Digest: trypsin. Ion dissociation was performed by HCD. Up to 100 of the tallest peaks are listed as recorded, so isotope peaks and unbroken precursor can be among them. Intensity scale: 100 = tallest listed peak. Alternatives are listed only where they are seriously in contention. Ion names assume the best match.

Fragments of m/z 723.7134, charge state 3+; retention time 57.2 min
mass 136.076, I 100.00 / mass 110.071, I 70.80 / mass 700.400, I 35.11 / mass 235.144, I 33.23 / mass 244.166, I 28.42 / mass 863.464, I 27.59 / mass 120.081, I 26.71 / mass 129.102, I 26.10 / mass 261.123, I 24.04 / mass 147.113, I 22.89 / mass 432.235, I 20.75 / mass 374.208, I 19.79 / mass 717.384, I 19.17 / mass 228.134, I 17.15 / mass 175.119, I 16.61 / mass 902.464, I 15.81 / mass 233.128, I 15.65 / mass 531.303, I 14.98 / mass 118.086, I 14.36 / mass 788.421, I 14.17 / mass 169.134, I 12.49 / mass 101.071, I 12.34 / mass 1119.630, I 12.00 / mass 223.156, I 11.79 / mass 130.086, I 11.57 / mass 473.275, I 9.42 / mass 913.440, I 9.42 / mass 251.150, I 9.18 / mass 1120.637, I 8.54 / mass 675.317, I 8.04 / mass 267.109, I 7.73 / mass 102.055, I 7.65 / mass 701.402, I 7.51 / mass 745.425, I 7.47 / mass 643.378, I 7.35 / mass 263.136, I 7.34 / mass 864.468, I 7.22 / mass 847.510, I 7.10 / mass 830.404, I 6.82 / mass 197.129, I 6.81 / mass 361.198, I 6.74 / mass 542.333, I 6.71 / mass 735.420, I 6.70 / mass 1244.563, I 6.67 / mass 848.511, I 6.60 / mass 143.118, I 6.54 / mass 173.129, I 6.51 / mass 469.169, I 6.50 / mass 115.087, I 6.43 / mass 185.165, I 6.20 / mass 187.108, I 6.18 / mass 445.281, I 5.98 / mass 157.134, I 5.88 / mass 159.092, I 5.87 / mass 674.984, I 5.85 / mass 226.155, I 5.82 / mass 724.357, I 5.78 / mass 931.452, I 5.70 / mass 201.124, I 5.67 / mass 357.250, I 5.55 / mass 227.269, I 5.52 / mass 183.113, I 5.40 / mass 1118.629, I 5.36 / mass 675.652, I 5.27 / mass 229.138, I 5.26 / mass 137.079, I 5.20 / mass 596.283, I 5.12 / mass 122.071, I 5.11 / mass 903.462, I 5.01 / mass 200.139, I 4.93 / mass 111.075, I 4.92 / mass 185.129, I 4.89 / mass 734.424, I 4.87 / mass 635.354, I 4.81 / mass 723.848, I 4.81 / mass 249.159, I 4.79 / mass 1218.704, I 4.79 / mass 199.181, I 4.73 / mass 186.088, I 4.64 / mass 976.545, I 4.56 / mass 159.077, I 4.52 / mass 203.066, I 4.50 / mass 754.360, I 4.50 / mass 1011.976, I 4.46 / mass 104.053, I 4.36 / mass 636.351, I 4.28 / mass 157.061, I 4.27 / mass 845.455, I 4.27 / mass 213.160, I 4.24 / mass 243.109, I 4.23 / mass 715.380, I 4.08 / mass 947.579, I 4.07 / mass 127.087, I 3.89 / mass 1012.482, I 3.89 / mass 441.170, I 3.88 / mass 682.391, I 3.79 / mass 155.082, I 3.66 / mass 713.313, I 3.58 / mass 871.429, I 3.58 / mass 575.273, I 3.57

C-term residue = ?
Lysine, i.e. K.

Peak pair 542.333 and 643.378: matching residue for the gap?
For a gap of 101.045, the match is threonine (T), with residue mass 101.048.

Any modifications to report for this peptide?
No reportable modification.

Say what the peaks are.
136.076: Imm-Y
700.400: y7
235.144: a2
244.166: y2
863.464: y8
129.102: y1-H2O
147.113: y1
432.235: y8++
374.208: int(PYL)
101.071: Imm-Q
130.086: y1-NH3
473.275: int(VPYL)
701.402: y7 iso1
643.378: y6
263.136: b2
864.468: y8 iso1
542.333: y5
226.155: y2-H2O
357.250: y3
137.079: Imm-Y iso1
976.545: y9
845.455: y8-H2O
715.380: int(PYLVNQ)
682.391: y7-H2O

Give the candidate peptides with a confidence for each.
1. YVPYLVNQDTLYGTGQLPK 99%

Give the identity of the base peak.
At m/z 136.076 the ion is Imm-Y, which denotes the immonium ion of tyrosine.

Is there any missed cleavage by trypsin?
No site was missed.

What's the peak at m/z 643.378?
Identity of m/z 643.378: y6 - the last 6 residues (TGQLPK), charge 1+.